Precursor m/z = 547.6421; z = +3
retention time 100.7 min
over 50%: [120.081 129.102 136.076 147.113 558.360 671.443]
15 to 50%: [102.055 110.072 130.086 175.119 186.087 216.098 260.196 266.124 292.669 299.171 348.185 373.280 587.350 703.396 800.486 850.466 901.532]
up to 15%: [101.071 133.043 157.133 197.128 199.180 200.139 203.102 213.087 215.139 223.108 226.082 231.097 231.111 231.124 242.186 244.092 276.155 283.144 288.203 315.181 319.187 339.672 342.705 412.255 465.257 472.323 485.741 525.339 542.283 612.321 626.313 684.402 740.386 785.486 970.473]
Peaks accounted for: y(1) +K 147.113; y(2) +L 260.196; y(3) +L 373.280; y(5) +GQ 558.360; y(6) +I 671.443; y(7) +E 800.486; y(8) +T 901.532; b(2) +AK 200.139; b(4) +HQ 465.257; b(5) +F 612.321; b(6) +Q 740.386; b(8) +TE 970.473; b(8)++ 485.741; b(9)++ +I 542.283; y(1)-H2O 129.102; y(1)-NH3 130.086; y(2)-H2O 242.186; b(3)-H2O 319.187; b(11)-NH3++ 626.313; internal-GQ 186.087; internal-TE-CO 203.102; internal-TE-H2O 213.087; internal-TE 231.097; internal-HQ 266.124; internal-IGQ 299.171; internal-IGQL 412.255; imm(Q) 101.071; imm(E) 102.055; imm(H) 110.072; imm(F) 120.081
Match: AKHQFQTEIGQLLK
Confidence: 0.99
Alternative assignments: n/a
Share of listed intensity explained: 65% | Bonds covered: 10 of 13 | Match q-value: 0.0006 | Precursor neutral mass: 1639.904 Da

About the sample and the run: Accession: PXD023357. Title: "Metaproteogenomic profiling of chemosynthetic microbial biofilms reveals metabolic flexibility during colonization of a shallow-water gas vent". Protease used: trypsin.